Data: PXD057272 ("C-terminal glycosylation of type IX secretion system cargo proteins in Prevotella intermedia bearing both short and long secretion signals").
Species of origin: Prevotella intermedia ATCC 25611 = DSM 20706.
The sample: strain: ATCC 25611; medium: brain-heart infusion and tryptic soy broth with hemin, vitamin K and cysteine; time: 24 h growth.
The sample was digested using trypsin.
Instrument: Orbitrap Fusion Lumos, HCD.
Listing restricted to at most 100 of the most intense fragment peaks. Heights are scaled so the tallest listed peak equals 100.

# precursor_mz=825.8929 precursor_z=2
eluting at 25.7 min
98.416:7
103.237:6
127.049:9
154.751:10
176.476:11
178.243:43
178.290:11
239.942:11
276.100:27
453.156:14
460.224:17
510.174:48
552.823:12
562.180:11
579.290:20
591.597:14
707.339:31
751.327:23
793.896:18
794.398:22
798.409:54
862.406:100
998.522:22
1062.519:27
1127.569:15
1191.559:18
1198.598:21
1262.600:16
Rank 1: AGM(ox)LAESIPADM(ox)REK
Chance of being right: 90%
Not ruled out: nothing close
Modifications: oxidation on M3 and oxidation on M12 | Elemental formula: C67H115N19O25S2 | Monoisotopic mass: 1649.7753 Da | Precursor error: -2.4 ppm | Cleavages seen: 6 of 14 | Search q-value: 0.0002 | Measured neutral mass: 1649.771 Da | Order not shown by the fragments: A1-M3, S7-I8, P9-D11, M12-K15
Labelled peaks: 276.100 b(3), 460.224 b(5), 579.290 y(4), 793.896 p-CH4SO^2+, 794.398 p-CH4SO^2+ iso1, 798.409 y(7)-CH4SO, 862.406 y(7), 998.522 y(9)-CH4SO, 1062.519 y(9), 1127.569 y(10)-CH4SO, 1191.559 y(10), 1198.598 y(11)-CH4SO, 1262.600 y(11)